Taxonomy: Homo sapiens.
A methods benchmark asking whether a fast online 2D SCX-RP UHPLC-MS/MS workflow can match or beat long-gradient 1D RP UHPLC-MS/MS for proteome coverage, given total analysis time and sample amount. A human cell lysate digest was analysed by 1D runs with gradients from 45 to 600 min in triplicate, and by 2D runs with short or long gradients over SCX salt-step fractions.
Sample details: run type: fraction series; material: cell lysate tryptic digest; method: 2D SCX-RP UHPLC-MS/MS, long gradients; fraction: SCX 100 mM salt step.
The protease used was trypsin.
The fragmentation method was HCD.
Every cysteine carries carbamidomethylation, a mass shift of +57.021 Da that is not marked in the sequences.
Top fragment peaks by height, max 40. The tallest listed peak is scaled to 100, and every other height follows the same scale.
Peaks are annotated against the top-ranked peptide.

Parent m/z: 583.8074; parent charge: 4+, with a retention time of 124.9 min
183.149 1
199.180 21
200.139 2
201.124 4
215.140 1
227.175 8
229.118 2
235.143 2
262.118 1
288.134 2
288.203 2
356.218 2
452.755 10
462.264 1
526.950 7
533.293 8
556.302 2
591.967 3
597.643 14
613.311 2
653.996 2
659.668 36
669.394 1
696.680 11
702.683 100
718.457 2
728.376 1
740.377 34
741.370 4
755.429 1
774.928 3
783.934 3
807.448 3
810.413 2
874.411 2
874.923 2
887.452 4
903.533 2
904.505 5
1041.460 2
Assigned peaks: {"y4": 462.264, "y7 +NSF": 810.413, "y9(2+) +RV": 533.293, "y13(3+)": 526.950, "y15(3+) +PD": 597.643, "y16(3+) +W": 659.668, "y17(3+) +E": 702.683, "y18(3+) +L": 740.377, "b2 +LL": 227.175, "b3 +E": 356.218, "y15-NH3(2+)": 887.452, "a2": 199.180, "int. LS": 201.124, "int. LD": 229.118}
Best match: LLEWPDRELDRVNSFLSSR
Chance of being right: 90%
Modified residues: none
Precursor error: +1.4 ppm
Matched intensity: 77%
Bonds covered: 8 of 18
Protein match: Protein FAM193B (FAM193B, Q96PV7)
Measured neutral mass: 2331.200 Da
Stretches of unproven order: P5-D6, R7-D10, R11-V12, N13-F15, L16-R19